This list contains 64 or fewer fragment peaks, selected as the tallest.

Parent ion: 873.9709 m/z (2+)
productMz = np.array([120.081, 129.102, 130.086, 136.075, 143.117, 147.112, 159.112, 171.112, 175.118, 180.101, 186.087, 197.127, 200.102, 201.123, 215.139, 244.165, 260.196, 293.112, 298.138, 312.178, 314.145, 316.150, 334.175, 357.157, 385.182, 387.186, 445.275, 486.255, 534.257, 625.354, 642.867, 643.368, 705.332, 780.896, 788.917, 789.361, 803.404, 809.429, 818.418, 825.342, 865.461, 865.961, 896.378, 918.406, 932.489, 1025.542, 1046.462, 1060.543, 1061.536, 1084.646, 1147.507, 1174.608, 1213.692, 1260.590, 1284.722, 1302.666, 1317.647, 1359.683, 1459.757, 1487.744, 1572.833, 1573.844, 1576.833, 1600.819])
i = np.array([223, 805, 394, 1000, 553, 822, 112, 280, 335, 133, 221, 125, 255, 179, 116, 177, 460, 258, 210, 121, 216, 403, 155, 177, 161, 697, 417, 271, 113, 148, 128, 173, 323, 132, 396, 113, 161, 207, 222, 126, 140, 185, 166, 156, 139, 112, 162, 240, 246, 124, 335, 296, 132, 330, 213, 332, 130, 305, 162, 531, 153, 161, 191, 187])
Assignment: AVYEAELRELQGQIK [almost certain]
Calculated mass: 1745.9312 Da; Intensity explained: 58%; Backbone bonds with an ion: 11 of 14; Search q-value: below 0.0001
Labelled peaks: 147.112 is y1, 260.196 is y2, 445.275 is y4, 1084.646 is y9, 1213.692 is y10, 1284.722 is y11, 642.867 is y11(2+), 1576.833 is y13, 788.917 is y13(2+), 171.112 is b2, 334.175 is b3, 534.257 is b5, 932.489 is b8, 1174.608 is b10, 1302.666 is b11, 1359.683 is b12, 1487.744 is b13, 1600.819 is b14, 129.102 is y1-H2O, 130.086 is y1-NH3, 143.117 is a2, 1459.757 is a13, 1572.833 is a14, 865.461 is prec-NH3(2+), 186.087 is internal QG, 293.112 is internal YE, 314.145 is internal QGQ, 136.075 is imm. Y, 643.368 is y11(2+) 13C, 865.961 is prec-NH3(2+) 13C, 1573.844 is a14 13C

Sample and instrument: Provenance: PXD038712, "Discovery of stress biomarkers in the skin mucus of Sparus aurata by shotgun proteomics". Species of origin: Sparus aurata. The peptides come from proteins digested with trypsin. Run on Q Exactive.